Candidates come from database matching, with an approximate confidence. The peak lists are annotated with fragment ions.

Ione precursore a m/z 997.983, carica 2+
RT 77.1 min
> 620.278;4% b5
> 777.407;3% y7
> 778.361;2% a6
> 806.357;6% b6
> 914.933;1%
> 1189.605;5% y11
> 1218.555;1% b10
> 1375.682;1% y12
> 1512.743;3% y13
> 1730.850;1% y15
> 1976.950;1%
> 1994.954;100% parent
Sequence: TYFAHWPDLSPGSEFIK
Reliability: highly likely
Molecular formula: C96H131N21O26; Calculated monoisotopic mass: 1993.9574 Da; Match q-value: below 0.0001; Observed mass: 1993.951 Da

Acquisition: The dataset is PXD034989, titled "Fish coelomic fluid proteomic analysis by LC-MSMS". enzyme=trypsin. Measurements were performed with timsTOF Pro as the instrument.